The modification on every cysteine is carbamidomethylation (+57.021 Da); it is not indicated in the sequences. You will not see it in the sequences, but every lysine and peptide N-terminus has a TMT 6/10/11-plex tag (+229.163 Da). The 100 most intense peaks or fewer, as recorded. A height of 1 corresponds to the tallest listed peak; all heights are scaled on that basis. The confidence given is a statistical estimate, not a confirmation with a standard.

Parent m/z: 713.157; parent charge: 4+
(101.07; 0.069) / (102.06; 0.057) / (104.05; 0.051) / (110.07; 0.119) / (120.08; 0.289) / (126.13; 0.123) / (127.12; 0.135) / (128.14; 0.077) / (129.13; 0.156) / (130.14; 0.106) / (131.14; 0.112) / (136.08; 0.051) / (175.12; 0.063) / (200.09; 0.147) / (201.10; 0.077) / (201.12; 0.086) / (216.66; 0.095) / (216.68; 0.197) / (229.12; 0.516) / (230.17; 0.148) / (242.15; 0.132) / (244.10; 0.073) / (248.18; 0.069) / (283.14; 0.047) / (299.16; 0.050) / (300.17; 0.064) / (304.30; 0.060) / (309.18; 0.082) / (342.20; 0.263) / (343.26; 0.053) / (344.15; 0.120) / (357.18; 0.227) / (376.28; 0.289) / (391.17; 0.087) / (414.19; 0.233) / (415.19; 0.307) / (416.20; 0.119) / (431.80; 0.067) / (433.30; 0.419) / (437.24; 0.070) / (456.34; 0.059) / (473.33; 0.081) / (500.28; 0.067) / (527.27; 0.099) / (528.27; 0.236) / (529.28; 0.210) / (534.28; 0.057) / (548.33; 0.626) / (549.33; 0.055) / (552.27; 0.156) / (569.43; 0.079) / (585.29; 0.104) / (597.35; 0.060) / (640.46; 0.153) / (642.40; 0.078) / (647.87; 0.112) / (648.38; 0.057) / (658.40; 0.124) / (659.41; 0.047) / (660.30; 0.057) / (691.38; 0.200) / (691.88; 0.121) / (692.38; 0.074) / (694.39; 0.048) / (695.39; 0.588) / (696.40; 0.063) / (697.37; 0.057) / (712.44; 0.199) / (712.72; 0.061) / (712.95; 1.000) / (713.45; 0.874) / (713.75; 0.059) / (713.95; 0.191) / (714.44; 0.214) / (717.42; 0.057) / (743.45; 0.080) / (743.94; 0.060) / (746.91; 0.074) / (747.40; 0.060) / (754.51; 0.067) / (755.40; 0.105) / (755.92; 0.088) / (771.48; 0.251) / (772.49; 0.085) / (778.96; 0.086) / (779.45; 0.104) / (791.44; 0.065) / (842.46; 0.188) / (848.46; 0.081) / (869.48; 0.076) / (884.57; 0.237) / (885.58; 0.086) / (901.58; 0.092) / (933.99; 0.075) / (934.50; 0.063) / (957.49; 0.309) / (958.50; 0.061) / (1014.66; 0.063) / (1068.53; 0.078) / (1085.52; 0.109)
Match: TVLDLIVEDLQSTSEDKEK (prob. 0.99)
PTMs: only the fixed ones | Calculated mass: 2848.5890 Da | Explained intensity: 20% | Cleavages seen: 10 of 18 | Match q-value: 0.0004 | Source protein: Vir like m6A methyltransferase associated (Virma, D3ZKC9) | Residues the ladder does not order: T1-D4, D9-Q11, S14-D16, K17-E18
Labelled peaks: 101.07 (imm Q), 102.06 (imm E), 126.13 (reporter), 127.12 (reporter), 128.14 (reporter), 129.13 (reporter), 130.14 (reporter), 131.14 (reporter), 230.17 (intact tag), 376.28 (y1), 431.80 (y3^2), 597.35 (y6^2), 647.87 (y7^2), 658.40 (b4), 659.41 (b4+i), 691.38 (y8^2), 691.88 (y8^2+i), 692.38 (y8^2+2i), 746.91 (y9-17^2), 771.48 (b5), 772.49 (b5+i), 869.48 (y11^2), 884.57 (b6), 933.99 (y12^2), 934.50 (y12^2+i)

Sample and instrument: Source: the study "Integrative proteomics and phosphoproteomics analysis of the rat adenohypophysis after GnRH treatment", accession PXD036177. Taxon: Rattus norvegicus. Recorded for this sample: material: adenohypophysis; multiplexed conditions: negative control and GnRH (gonadorelin) treated. The proteins were cleaved with trypsin. MS/MS on Q Exactive HF, fragmentation by HCD.